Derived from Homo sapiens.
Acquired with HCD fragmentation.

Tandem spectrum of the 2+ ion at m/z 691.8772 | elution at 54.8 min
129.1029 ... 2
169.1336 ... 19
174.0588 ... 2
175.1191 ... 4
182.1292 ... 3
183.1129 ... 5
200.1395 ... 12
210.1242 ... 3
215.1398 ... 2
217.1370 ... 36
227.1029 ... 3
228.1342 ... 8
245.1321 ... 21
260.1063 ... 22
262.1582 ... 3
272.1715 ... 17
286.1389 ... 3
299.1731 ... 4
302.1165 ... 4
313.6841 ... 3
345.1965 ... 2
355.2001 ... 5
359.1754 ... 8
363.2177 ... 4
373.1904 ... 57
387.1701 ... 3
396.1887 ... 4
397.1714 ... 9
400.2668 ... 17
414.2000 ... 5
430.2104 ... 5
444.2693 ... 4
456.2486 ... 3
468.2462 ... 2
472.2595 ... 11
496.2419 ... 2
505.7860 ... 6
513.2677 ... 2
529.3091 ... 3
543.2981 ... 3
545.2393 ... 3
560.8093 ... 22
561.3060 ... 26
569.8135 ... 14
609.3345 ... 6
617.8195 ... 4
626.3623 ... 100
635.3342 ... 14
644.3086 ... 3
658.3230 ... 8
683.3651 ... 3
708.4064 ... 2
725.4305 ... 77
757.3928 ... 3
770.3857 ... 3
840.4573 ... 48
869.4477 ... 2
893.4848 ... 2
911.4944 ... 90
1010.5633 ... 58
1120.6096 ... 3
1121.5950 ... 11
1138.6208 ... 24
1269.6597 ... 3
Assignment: IMQVADVPEKPR
Match probability: 99%
Runners-up: none
PTMs: none | Mass error: +0.8 ppm | Matched intensity: 90% | Cleavages seen: 11 of 11 | Protein's organism: Homo sapiens | Measured neutral mass: 1381.740 Da | Residues whose order the peaks leave open: none
Assignments: 175.12: y1, 272.17: y2, 400.27: y3, 529.31: y4, 626.36: y5, 725.43: y6, 363.22: y6^2, 840.46: y7, 911.49: y8, 456.25: y8^2, 1010.56: y9, 505.79: y9^2, 1138.62: y10, 569.81: y10^2, 1269.66: y11, 635.33: y11^2, 245.13: b2, 373.19: b3, 472.26: b4, 543.30: b5, 658.32: b6, 757.39: b7, 609.33: y5-NH3, 708.41: y6-NH3, 893.48: y8-H2O, 1120.61: y10-H2O, 1121.60: y10-NH3, 560.81: y10-H2O^2, 561.31: y10-NH3^2, 217.14: a2, 345.20: a3, 683.37: prec-NH3^2, 200.14: int. QV-CO, 227.10: int. PE, 228.13: int. QV, 260.11: int. MQ, 286.14: int. VAD, 299.17: int. QVA, 355.20: int. PEK, 359.18: int. MQV, 414.20: int. QVAD, 430.21: int. MQVA